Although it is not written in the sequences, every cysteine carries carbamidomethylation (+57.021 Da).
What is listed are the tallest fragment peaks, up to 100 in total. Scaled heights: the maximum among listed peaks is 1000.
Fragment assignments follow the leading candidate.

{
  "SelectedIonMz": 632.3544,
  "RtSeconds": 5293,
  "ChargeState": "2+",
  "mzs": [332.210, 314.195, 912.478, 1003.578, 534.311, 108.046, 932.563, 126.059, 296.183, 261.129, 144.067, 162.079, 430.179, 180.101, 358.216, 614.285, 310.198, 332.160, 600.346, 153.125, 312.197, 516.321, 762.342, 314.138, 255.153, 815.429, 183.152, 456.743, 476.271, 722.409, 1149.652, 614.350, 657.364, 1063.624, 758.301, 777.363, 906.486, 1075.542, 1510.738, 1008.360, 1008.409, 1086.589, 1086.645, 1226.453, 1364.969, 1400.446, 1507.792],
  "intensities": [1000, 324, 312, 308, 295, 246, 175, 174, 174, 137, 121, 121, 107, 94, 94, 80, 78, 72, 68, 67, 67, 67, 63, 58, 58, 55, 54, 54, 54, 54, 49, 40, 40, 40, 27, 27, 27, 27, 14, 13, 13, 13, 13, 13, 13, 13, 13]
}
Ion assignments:
b_2	261.129
b_3	332.160
y_4	476.271
y_6	722.409
y_8	932.563
y_9	1003.578
Assignment: LM(ox)APIFVELSK
Conf.: 0.90
Modifications: oxidation on M2
Calculated monoisotopic mass: 1262.6944 Da
Mass error: -0.2 ppm
Cleavages seen: 4 of 10
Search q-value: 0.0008
Precursor neutral mass: 1262.694 Da

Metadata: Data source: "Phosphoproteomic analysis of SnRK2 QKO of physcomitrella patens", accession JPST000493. Sample details: organism: Physcomitrella patens. The peptides come from proteins digested with trypsin. The instrument used was TripleTOF 5600.